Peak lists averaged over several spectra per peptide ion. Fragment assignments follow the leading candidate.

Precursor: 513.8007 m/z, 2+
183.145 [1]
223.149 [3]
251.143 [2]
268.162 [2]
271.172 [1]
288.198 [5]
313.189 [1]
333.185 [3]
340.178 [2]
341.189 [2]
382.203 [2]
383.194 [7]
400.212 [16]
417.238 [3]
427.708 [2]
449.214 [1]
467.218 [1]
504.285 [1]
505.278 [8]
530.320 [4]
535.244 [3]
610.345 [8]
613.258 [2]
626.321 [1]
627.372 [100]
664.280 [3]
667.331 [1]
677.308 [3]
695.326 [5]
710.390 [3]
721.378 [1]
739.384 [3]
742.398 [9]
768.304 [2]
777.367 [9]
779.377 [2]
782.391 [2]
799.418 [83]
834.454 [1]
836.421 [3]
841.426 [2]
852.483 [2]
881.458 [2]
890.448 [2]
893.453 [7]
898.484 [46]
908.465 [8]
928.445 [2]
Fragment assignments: 288.198: y2, 417.238: y3, 530.320: y4, 627.372: y5, 742.398: y6, 799.418: y7, 898.484: y8, 400.212: b4, 610.345: b6, 739.384: b7, 271.172: y2-NH3, 782.391: y7-NH3, 881.458: y8-NH3, 268.162: b3-NH3, 382.203: b4-H2O, 721.378: b7-H2O, 834.454: b8-H2O, 505.278: p-NH3++, 340.178: internal-PIE
Call: KVGDPIELR
Est. probability: 0.99
Modifications: none | Matched intensity: 78% | Order not fixed by the main ion series: L8-R9

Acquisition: Taxon: Zea mays. Fragmentation mode: CID.